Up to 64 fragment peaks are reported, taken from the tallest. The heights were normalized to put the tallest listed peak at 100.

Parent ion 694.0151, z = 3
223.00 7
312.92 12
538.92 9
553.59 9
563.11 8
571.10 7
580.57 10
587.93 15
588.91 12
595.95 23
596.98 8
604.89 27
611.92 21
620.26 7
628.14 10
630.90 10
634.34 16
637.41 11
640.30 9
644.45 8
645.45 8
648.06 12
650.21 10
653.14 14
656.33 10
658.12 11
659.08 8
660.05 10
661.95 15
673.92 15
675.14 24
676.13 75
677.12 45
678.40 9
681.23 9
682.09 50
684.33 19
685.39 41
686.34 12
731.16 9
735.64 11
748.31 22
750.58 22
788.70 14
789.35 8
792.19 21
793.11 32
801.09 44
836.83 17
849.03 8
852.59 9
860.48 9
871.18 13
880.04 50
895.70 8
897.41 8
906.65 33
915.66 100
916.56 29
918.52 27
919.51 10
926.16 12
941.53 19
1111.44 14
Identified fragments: a_2 = 223.00, b_6-H2O = 563.11, y_5-NH3 = 571.10, y_5 or y_10++ = 587.93, y_11++ = 644.45, b_7-H2O = 660.05, y_6 = 675.14, y_13++ = 750.58, b_8 = 792.19, y_14++ = 801.09, y_16++ = 880.04, y_17++ = 915.66
Match: SYASATPNLEHSFSSIQLK, probability 0.99
PTMs: none; Mass error: -1.8 ppm; Intensity explained: 27%; Bond coverage: 6 of 18; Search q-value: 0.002; Residues whose order the peaks leave open: S1-Y2, S4-A5, P7-N8, L9-F13, S14-K19

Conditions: Cleavage enzyme: trypsin. Fragmentation by CID. MS2 resolution: low (0.5 m/z tolerance).